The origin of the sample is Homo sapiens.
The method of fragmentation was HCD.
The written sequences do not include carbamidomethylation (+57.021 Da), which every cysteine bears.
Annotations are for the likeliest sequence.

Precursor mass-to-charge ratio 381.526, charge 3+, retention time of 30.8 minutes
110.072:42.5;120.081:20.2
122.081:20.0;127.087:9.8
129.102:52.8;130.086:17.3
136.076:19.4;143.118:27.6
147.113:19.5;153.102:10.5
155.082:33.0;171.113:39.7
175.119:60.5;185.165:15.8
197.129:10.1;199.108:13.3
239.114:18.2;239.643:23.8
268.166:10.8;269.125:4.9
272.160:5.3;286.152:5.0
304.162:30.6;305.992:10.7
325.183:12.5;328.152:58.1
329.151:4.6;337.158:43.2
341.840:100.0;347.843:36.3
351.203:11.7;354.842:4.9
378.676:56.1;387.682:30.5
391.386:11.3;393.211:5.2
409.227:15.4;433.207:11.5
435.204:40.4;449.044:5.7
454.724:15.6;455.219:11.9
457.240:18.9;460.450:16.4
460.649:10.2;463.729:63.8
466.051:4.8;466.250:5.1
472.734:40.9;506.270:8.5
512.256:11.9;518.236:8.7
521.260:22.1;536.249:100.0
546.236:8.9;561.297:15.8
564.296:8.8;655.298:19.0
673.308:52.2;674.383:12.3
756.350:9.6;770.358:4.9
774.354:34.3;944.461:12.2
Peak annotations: y1 +R = 175.119, y2 +E = 304.162, y3 +M = 435.204, y4 +T = 536.249, y5 +H = 673.308, y5 2+ = 337.158, y6 +T = 774.354, y6 2+ = 387.682, y8 +GL = 944.461, y8 2+ = 472.734, y9 2+ +P = 521.260, y9 3+ = 347.843, b2 +TP = 199.108, y2-H2O = 286.152, y4-H2O = 518.236, y5-H2O = 655.298, y5-H2O 2+ = 328.152, y6-H2O = 756.350, y6-H2O 2+ = 378.676, y8-H2O 2+ = 463.729, y9-H2O 2+ = 512.256, b4-H2O = 351.203, a2 = 171.113, internal PG-CO = 127.087, internal PG = 155.082, internal TH = 239.114, internal PGL = 268.166, internal GLT = 272.160, internal PGLTH = 506.270, Imm-H = 110.072
Candidate: TPGLTHTMER (secure)
Formula: C47H79N15O16S; Explained intensity: 62%; Backbone bonds with an ion: 8 of 9; Organism: Homo sapiens